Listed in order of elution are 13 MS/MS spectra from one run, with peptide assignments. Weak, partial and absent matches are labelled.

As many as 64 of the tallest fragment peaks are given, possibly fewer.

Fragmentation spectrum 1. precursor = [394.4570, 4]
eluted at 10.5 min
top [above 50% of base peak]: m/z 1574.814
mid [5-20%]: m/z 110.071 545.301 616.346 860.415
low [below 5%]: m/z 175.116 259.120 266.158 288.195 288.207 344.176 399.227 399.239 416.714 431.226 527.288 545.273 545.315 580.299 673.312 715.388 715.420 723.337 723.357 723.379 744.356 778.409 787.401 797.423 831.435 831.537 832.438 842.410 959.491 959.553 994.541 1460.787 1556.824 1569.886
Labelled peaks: y4-17 399.227 | int(DLVA) 399.239 | y5-18 527.288 | b5 545.273 | y5 545.301 | b11^2+ 580.299 | y6 616.346 | y7 715.388 | b8-18 842.410 | b8 860.415 | b9 959.491 | prec 1574.814
ID: KAESESDLVAEIANV - fairly high, 90%
Mods: none; Calculated mass: 1573.7835 Da; Error: +9.7 ppm; Backbone bonds with an ion: 5 of 14; From protein: Peptidyl-glycine alpha-amidating monooxygenase (PAM, P19021); Protein's organism: Homo sapiens; Order taken from the database: K1-E5, S6-L8, I12-V15

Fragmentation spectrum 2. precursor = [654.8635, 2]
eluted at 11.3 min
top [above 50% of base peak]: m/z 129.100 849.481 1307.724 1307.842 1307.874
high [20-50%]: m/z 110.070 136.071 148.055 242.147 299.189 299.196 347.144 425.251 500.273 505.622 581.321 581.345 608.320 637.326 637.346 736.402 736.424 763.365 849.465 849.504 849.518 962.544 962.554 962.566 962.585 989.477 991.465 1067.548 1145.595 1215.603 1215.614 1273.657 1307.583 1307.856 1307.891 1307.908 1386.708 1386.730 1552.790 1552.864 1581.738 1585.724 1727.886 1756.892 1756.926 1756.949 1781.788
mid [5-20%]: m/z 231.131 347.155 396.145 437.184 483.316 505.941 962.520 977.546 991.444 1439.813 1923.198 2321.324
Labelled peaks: immonium H 110.070 | y1 148.055 | y3 347.155 | b7^2+ 425.251 | b4 500.273 | b10^2+ 581.345 | b5 637.326 | b6 736.402 | b7 849.481 | b8 962.566 | y9 1067.548
ID: IKEEHVIIQAE - fairly high, 95%
Mods: none; Calculated mass: 1307.7085 Da; Error: +3.0 ppm; Backbone bonds with an ion: 7 of 10; From protein: HLA class II histocompatibility antigen, DR alpha chain (HLA-DRA, P01903); Protein's organism: Homo sapiens; Order taken from the database: I1-K2, Q9-A10

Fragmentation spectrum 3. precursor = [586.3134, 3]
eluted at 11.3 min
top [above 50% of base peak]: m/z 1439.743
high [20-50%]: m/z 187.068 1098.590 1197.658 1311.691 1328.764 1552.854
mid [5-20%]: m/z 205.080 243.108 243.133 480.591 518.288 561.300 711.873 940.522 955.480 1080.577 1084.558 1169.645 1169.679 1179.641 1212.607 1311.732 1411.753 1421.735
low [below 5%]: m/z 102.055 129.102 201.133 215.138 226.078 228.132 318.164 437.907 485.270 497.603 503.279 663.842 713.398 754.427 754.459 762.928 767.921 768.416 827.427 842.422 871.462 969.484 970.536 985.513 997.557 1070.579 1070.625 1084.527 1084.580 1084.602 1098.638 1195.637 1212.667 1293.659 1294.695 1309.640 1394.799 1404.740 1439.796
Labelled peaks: no assignments
ID: no reliable match

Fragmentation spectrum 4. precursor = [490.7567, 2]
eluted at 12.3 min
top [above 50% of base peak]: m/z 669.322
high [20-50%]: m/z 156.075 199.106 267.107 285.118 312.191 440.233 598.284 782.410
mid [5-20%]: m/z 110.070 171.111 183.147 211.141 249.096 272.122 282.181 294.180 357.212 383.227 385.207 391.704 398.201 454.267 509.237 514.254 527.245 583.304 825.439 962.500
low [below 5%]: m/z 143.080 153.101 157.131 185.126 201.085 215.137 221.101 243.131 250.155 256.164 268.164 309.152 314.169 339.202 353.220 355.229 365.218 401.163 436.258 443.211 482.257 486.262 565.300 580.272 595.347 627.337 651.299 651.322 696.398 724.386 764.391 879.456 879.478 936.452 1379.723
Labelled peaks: immonium H 110.070 | int(AA) 143.080 | y1 156.075 | int(IA-28) 157.131 | a2 171.111 | int(PI-28) 183.147 | int(IA) 185.126 | b2 199.106 | int(AE) 201.085 | int(PI) 211.141 | int(EI-28) 215.137 | int(EI) 243.131 | int(IAA) 256.164 | y2-18 267.107 | int(AAE) 272.122 | int(PIA) 282.181 | y2 285.118 | b3-18 294.180 | b3 312.191 | int(AEI) 314.169 | int(PIAA) 353.220 | a4 355.229 | b4-18 365.218 | b4 383.227 | int(IAAE) 385.207 | y7^2+ 391.704 | y3 398.201 | b5-18 436.258 | y8^2+ 440.233 | int(AEIE) 443.211 | b5 454.267 | int(PIAAE) 482.257 | y4-18 509.237 | y4 527.245 | b6-18 565.300 | y5-18 580.272 | b6 583.304 | int(PIAAEI) 595.347 | y5 598.284 | y6-18 651.299 | y6 669.322 | b7 696.398 | y7-18 764.391 | y7 782.410 | b8 825.439 | y8 879.456
ID: TPIAAEIEH - high, 99%
Mods: none; Calculated mass: 979.4975 Da; Error: +1.4 ppm; Backbone bonds with an ion: 8 of 8; Order taken from the database: none

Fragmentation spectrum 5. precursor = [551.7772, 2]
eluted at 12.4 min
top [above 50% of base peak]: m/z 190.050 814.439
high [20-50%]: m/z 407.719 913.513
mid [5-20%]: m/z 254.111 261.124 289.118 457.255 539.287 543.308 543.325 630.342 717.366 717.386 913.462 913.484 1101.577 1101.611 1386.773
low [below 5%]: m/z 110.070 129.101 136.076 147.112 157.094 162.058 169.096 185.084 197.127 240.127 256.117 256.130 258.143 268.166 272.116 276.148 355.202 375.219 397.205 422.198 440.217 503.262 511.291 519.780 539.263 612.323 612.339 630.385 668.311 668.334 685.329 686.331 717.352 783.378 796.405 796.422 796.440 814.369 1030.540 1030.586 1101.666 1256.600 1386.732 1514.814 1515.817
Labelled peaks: y1-18 129.101 | y1 147.112 | a1 162.058 | int(PA) 169.096 | b1 190.050 | int(VP) 197.127 | int(SPA) 256.130 | y2-18 258.143 | a2 261.124 | int(PAV) 268.166 | y2 276.148 | b2 289.118 | y3 375.219 | int(PAVE) 397.205 | y8^2+ 407.719 | int(PSSPA) 440.217 | y9^2+ 457.255 | prec-64^2+ 519.780 | int(PSSPAV) 539.287 | y5 543.308 | y6-18 612.339 | y6 630.342 | y7 717.386 | y8-18 796.422 | y8 814.439 | y9 913.513
ID: (ac)-M(ox)VPSSPAVEK - high, 99%
Mods: acetylation on the N-terminus and oxidation on M1; Calculated mass: 1101.5376 Da; Error: +2.0 ppm; Backbone bonds with an ion: 8 of 9; From protein: Reduced folate transporter (SLC19A1, P41440); Protein's organism: Homo sapiens; Order taken from the database: P6-A7

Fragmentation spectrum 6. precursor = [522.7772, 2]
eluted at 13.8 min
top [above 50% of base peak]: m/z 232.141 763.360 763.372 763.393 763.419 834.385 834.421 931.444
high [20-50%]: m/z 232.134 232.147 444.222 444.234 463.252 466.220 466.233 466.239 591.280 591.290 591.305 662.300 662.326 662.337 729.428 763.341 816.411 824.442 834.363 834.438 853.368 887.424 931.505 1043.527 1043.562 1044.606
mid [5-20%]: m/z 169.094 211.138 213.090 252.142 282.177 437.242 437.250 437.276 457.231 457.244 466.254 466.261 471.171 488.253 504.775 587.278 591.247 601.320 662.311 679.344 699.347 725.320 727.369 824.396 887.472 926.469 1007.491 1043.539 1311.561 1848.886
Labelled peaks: b2 211.138 | y2 232.141 | b3 282.177 | y4 444.222 | y9-18^2+ 457.231 | y9^2+ 466.233 | int(PATAF) 488.253 | y5 591.290 | b6 601.320 | y6 662.326 | y7 763.372 | y8-18 816.411 | y8 834.421 | y9 931.444
ID: LPATAFPDGR - high, 99%
Mods: none; Calculated mass: 1043.5400 Da; Error: -0.1 ppm; Backbone bonds with an ion: 7 of 9; From protein: Solute carrier family 15 member 3 (SLC15A3, Q8IY34); Protein's organism: Homo sapiens; Order taken from the database: P7-D8, G9-R10

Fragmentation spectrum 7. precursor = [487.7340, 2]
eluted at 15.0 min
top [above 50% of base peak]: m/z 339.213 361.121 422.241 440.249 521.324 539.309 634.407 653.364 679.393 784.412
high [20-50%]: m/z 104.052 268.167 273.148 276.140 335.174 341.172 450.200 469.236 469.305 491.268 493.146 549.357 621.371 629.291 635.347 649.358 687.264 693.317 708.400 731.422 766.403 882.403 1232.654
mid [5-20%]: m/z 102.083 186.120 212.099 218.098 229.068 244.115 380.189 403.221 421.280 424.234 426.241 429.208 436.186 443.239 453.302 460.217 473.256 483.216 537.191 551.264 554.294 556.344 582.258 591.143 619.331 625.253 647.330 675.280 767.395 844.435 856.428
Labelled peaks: immonium M 104.052 | b3 268.167 | b4 339.213 | int(NMD) 361.121 | b5-18 422.241 | b5 440.249 | b6-18 521.324 | b6 539.309 | b7-18 635.347 | b7 653.364 | b8-18 766.403 | b8-17 767.395 | b8 784.412 | b9-17 882.403
ID: PIGATVNMDG - fairly high, 90%
Mods: none; Calculated mass: 973.4539 Da; Error: -0.4 ppm; Backbone bonds with an ion: 6 of 9; Order taken from the database: P1-G3, D9-G10

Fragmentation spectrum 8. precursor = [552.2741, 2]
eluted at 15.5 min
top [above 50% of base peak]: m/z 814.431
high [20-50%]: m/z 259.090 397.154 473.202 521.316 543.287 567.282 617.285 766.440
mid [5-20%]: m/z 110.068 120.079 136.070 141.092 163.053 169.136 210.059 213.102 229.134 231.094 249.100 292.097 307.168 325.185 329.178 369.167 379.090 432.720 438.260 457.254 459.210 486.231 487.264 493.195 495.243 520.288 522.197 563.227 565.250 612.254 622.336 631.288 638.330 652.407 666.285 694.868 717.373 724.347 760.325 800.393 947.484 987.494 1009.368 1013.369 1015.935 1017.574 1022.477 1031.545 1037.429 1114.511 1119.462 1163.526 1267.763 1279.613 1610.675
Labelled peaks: b5 438.260 | b6-18 521.316 | prec-18^2+ 543.287 | y5 565.250 | b7 652.407 | y6 666.285 | b8 766.440
ID: LPVGATINM(ox)DG - medium, 80%

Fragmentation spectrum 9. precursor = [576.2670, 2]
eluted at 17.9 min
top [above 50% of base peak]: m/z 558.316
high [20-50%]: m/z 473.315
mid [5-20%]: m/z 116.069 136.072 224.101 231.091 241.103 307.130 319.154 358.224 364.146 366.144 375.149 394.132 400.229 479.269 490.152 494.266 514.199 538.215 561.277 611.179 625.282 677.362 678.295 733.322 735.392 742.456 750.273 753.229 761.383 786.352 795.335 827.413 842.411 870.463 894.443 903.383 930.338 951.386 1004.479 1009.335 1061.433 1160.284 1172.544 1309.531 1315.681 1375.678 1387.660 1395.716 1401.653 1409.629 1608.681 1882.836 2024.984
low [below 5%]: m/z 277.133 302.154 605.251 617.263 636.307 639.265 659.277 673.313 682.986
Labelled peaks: no assignments
ID: none found

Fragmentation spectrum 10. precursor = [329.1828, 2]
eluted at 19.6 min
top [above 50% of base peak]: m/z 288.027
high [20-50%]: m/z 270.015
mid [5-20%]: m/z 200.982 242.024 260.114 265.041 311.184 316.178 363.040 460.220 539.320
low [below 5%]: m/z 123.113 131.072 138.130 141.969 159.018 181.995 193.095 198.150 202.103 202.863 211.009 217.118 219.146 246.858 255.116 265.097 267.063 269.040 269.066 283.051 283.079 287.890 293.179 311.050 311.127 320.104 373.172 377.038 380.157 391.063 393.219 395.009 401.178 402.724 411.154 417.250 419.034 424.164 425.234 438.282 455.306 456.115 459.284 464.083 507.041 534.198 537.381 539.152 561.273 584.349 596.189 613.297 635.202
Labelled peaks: no assignments
ID: not identified

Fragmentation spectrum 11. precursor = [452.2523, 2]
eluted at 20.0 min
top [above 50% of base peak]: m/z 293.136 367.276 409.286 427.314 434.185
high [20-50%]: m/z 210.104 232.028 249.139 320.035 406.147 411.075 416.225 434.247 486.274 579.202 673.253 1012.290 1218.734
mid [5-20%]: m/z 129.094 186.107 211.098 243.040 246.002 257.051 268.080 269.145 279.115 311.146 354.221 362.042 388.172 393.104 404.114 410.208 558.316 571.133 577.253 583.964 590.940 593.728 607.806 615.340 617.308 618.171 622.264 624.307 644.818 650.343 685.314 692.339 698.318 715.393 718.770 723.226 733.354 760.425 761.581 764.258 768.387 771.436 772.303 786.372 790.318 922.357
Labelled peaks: no assignments
ID: no reliable match

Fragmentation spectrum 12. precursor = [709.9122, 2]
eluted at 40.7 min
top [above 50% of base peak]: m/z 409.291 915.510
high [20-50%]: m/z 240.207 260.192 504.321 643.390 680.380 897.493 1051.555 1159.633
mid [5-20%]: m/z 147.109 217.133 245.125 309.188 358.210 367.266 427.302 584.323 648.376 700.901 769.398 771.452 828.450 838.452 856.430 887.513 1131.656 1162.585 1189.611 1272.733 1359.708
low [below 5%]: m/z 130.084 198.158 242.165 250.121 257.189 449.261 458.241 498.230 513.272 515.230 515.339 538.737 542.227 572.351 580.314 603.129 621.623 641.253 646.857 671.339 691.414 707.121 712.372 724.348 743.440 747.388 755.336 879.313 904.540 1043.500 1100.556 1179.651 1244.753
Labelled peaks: no assignments
ID: no peptide assigned

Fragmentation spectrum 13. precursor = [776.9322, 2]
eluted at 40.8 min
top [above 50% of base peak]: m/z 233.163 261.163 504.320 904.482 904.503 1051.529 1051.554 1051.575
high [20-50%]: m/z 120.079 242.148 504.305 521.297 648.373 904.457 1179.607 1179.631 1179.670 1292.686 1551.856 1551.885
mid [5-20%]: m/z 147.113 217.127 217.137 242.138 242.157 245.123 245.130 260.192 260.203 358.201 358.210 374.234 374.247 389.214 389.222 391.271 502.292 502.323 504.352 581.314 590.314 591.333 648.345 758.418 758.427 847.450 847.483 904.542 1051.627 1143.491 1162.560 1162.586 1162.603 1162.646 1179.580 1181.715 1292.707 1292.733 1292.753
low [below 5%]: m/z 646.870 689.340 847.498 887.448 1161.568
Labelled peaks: no assignments
ID: unassigned

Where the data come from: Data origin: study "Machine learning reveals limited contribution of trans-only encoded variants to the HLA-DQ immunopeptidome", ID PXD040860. Species of origin: Homo sapiens. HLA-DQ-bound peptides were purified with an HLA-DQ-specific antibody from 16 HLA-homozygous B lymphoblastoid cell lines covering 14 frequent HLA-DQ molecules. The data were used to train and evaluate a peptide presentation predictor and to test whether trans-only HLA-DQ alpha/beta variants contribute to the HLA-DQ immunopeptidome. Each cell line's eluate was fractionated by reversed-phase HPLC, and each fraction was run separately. Conditions of this sample: run type: fraction series; strain: IHW09031; material: HLA-homozygous B lymphoblastoid cells; medium: RPMI with 15% fetal bovine serum and sodium pyruvate; extract: HLA-DQ-bound peptides (SPVL3 antibody affinity eluate); fraction: RP-HPLC fraction 18. Proteolytic digestion was not part of the sample preparation. The instrument used was TripleTOF 5600.